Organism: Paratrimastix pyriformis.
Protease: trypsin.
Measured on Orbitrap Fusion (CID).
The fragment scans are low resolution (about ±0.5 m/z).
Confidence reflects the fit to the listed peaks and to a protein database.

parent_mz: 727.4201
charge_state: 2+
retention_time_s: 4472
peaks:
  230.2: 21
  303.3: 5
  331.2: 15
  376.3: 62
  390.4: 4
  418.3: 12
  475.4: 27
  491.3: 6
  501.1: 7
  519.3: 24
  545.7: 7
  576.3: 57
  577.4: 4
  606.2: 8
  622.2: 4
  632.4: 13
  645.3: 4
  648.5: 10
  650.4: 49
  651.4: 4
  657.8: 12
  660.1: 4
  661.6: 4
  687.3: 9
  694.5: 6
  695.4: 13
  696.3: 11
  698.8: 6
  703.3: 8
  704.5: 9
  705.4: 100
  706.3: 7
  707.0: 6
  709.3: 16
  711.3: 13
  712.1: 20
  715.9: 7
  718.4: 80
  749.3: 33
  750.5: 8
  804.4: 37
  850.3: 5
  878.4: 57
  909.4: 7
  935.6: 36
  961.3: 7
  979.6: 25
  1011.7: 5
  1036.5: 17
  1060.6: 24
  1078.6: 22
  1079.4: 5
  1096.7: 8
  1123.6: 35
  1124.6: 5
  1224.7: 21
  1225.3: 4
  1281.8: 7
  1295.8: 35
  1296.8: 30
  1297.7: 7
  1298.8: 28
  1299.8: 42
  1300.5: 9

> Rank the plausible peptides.
  [TMT6plex]-TSTMVETVK[TMT6plex]: almost certain, 99%

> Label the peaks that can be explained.
303.3 -> a1, 331.2 -> b1, 376.3 -> y1, 390.4 -> a2, 418.3 -> b2, 475.4 -> y2, 491.3 -> a3, 519.3 -> b3, 576.3 -> y3, 577.4 -> y3 iso1, 632.4 -> b4-H2O, 650.4 -> b4, 651.4 -> b4 iso1, 705.4 -> y4, 706.3 -> y4 iso1, 718.4 -> precursor-H2O^2+, 749.3 -> b5, 750.5 -> b5 iso1, 804.4 -> y5, 878.4 -> b6, 935.6 -> y6, 979.6 -> b7, 1036.5 -> y7, 1060.6 -> b8-H2O, 1078.6 -> b8, 1079.4 -> b8 iso1, 1123.6 -> y8, 1124.6 -> y8 iso1

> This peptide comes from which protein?
Histone H2A (PAPYR_2295, A0ABQ8UQ26), residues 11 to 19.

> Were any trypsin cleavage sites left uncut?
It has none.

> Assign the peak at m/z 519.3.
m/z 519.3 is due to b3, that is, the first 3 residues (TST), charge 1+.

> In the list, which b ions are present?
b1, b2, b3, b4, b5, b6, b7 and b8.